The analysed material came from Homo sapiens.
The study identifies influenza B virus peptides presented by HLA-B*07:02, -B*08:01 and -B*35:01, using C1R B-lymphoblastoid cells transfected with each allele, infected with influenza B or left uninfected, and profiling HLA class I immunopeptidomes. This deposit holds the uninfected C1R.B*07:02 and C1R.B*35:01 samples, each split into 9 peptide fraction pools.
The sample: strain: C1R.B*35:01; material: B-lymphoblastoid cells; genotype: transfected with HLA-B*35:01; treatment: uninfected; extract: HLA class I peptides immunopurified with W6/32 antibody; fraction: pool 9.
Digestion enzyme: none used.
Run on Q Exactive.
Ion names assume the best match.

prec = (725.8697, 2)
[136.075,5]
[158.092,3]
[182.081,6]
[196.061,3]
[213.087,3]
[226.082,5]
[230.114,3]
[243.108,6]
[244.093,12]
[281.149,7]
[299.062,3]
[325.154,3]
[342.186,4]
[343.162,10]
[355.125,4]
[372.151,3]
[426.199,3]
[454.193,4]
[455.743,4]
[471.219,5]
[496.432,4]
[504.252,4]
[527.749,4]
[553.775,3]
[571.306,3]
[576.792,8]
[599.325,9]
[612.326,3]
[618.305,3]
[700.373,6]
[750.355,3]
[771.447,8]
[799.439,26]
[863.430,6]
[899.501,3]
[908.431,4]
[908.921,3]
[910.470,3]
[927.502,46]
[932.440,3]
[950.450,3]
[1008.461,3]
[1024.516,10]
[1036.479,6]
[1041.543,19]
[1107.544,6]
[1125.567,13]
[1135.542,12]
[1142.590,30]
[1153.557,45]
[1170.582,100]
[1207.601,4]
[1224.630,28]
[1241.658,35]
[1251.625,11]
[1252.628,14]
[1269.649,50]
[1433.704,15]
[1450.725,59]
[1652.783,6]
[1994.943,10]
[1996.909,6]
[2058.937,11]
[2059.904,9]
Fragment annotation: 182.081 is y(1); 281.149 is y(2); 342.186 is b(3); 599.325 is b(5); 700.373 is b(6); 799.439 is b(7); 927.502 is b(8); 1041.543 is b(9); 1170.582 is b(10); 1269.649 is b(11); 910.470 is b(8)-17; 455.743 is b(8)-17^2; 1024.516 is b(9)-17; 1153.557 is b(10)-17; 576.792 is b(10)-18^2; 1252.628 is b(11)-17; 158.092 is a(2); 771.447 is a(7); 899.501 is a(8); 1142.590 is a(10); 1241.658 is a(11); 1450.725 is precursor; 226.082 is NE-18 internal; 243.108 is QN internal; 244.093 is NE internal; 343.162 is NEV internal; 372.151 is QNE internal; 471.219 is VQNE internal; 136.075 is immonium Y
Call: NARKETVQNEVY
Probability: 99%
Precursor error: +2.5 ppm
Matched intensity: 72%
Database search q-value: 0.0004
From protein: Splicing factor YJU2 (YJU2, Q9BW85)
Observed mass: 1449.725 Da